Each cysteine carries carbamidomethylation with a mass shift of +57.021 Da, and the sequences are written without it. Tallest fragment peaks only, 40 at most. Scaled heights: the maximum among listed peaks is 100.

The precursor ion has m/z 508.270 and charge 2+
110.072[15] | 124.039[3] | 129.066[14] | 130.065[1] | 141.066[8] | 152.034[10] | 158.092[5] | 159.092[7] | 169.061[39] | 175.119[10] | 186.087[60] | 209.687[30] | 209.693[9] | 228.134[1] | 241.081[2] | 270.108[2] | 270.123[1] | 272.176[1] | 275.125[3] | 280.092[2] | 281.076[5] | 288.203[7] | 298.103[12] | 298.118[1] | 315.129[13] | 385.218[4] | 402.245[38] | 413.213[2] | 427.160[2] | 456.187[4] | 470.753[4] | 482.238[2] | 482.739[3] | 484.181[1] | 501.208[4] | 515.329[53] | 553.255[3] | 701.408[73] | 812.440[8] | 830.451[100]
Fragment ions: 175.119 y1 | 288.203 y2 | 402.245 y3 | 515.329 y4 | 701.408 y5 | 830.451 y6 | 186.087 b2 | 315.129 b3 | 501.208 b4 | 385.218 y3-NH3 | 812.440 y6-H2O | 470.753 y7-H2O^2 | 169.061 b2-NH3 | 298.103 b3-NH3 | 484.181 b4-NH3 | 158.092 a2 | 228.134 internal IN | 159.092 Imm-W
Interpretation: GQEWINLR
Confidence: very high
Alternatives: none found
Calculated monoisotopic mass: 1014.5247 Da; Matched intensity: 78%; Bonds covered: 6 of 7; Protein: E3 ubiquitin-protein ligase RNF216 (RNF216, Q9NWF9); Taxon: Homo sapiens; Neutral mass: 1014.525 Da; Stretches of unproven order: G1-Q2

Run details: The sample was prepared from Homo sapiens. Sample details: strain: U2OS; material: cells; extract: SUMO-modified peptides enriched; method: Q Exactive HF, fractionated; fraction: fraction 4. Cleavage enzyme: trypsin. Fragmented by HCD.